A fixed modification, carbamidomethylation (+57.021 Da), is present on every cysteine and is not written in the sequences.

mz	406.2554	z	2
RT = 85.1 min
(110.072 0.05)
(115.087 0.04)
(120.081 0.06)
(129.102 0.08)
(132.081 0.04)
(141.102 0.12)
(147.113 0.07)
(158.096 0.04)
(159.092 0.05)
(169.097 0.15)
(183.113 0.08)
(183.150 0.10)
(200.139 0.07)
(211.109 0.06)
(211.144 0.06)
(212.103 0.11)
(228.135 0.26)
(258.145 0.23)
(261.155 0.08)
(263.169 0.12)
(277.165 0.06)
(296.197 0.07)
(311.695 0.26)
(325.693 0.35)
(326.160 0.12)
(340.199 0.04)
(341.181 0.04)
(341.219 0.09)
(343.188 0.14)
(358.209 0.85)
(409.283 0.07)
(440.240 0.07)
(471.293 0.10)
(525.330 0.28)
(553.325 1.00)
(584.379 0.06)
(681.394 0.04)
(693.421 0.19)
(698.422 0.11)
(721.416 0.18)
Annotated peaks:
358.21,y3
228.14,b2
698.42,y6
471.29,y4
341.22,b3
261.16,y2
129.10,y1-H2O
147.11,y1
200.14,a2
584.38,y5
211.11,b2-NH3
681.39,y6-NH3
341.18,y3-NH3
340.20,y3-H2O
Leading candidate: INLIPNK
P(correct): 0.99
Formula: C37H66N10O10; Error: -0.1 ppm; Intensity explained: 33%; Bond coverage: 6 of 6; Precursor neutral mass: 810.496 Da

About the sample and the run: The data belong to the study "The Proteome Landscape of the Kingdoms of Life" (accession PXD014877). Sample conditions: organism: Gallus gallus; fraction: high-pH fraction 7. Proteins were digested with trypsin. The instrument was Q Exactive, and the fragmentation method was HCD.